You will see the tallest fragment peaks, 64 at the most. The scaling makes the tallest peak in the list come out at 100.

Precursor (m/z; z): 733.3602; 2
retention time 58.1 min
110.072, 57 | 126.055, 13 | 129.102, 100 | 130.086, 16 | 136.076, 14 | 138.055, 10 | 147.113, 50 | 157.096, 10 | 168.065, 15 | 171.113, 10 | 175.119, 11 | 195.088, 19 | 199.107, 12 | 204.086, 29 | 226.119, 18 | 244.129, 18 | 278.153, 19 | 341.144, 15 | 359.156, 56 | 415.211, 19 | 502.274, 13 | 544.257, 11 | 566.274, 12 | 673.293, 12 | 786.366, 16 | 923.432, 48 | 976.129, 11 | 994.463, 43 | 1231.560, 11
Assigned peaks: 147.113 (y1), 278.153 (y2), 415.211 (y3), 544.257 (y4), 673.293 (y5), 786.366 (y6), 923.432 (y7), 994.463 (y8), 244.129 (b2), 359.156 (b3), 129.102 (y1-18), 130.086 (y1-17), 226.119 (b2-18), 341.144 (b3-18), 110.072 (imm(H))
Match: DKDLAHIEEHMK [high]
Monoisotopic mass: 1464.7031 Da
Explained intensity: 73%
Backbone bonds with an ion: 10 of 11
Observed mass: 1464.706 Da
Order not shown by the fragments: D1-K2

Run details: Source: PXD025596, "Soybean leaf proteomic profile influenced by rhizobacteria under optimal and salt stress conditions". The analysed material came from Glycine max. Recorded for this sample: material: leaf; setting: growth chamber, vermiculite; time: 28 days after planting. Proteins were cut into peptides with trypsin. Acquisition was done on Q Exactive HF.